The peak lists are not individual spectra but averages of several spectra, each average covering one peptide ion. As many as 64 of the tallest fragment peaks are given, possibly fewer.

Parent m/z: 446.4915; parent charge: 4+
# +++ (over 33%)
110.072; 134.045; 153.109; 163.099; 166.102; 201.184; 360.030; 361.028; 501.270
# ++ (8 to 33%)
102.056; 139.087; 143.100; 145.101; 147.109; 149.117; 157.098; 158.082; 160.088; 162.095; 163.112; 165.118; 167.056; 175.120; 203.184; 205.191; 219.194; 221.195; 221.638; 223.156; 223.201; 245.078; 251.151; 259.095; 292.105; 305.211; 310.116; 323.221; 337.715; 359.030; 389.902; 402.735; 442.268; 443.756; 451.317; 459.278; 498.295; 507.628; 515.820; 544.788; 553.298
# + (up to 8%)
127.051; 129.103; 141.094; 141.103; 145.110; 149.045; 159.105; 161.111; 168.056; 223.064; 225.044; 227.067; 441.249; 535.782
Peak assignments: {"134.05": "y1 +D", "337.72": "b3^2 +(itraq8)-RVN", "443.76": "b5^2 +PD", "501.27": "b6^2 +D", "544.79": "b7^2 +S", "507.63": "b8^3 +K(itraq8)", "245.08": "y2-18", "535.78": "b7-18^2", "102.06": "immonium E", "305.21": "intact tag"}
Sequence: (itraq8)-RVNPDDSK(itraq8)ED
Probability: 90%
Alternative assignments: nothing close
Modified residues: an iTRAQ 8-plex tag on the N-terminus and an iTRAQ 8-plex tag on K8
Theoretical neutral mass: 1781.9369 Da
Intensity explained: 17%
From protein: 30S ribosome-binding factor (rbfA, P0A7G2)
Taxon: Escherichia coli

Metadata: The biological material was derived from Escherichia coli. Frag. method: HCD.